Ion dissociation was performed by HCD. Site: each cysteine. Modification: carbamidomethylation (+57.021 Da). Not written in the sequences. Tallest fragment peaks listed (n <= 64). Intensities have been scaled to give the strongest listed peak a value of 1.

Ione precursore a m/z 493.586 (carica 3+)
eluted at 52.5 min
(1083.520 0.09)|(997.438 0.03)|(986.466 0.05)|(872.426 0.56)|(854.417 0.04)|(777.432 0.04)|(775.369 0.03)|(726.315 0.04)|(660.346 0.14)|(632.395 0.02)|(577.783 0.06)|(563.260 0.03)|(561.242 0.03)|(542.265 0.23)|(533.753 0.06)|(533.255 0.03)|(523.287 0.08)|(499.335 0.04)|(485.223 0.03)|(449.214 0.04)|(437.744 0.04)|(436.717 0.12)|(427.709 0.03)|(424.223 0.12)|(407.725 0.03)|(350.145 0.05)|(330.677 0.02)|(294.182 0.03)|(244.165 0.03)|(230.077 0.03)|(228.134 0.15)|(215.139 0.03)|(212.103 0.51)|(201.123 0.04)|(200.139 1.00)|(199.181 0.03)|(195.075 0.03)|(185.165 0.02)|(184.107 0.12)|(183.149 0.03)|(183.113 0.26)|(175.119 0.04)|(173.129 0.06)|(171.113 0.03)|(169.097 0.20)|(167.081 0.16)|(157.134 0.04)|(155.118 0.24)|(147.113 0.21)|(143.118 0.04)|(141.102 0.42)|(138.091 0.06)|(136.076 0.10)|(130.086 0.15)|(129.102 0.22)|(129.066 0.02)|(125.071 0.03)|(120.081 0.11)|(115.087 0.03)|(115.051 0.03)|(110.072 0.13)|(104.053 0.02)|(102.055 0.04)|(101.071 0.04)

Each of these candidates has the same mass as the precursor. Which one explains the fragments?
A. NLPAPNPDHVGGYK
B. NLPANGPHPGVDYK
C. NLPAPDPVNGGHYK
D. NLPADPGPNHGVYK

Choice A, NLPAPNPDHVGGYK. Matched b and y ions stand at 13 for A, 5 for B, 6 for C and 5 for D.

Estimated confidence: 0.99
Fragment matches:
m/z 147.11: y1
m/z 424.22: y4
m/z 523.29: y5
m/z 660.35: y6
m/z 330.68: y6^2
m/z 775.37: y7
m/z 872.43: y8
m/z 436.72: y8^2
m/z 986.47: y9
m/z 1083.52: y10
m/z 542.27: y10^2
m/z 577.78: y11^2
m/z 228.13: b2
m/z 129.10: y1-H2O
m/z 130.09: y1-NH3
m/z 854.42: y8-H2O
m/z 427.71: y8-H2O^2
m/z 485.22: y9-NH3^2
m/z 533.26: y10-H2O^2
m/z 533.75: y10-NH3^2
m/z 200.14: a2
m/z 115.05: int(GG)
m/z 141.10: int(PA-CO)
m/z 169.10: int(PA)
m/z 184.11: int(PN-CO)
m/z 212.10: int(PN)
m/z 350.15: int(PDH)
m/z 449.21: int(PDHV)
m/z 561.24: int(PNPDH)
m/z 563.26: int(PDHVGG)
m/z 110.07: Imm-H
m/z 136.08: Imm-Y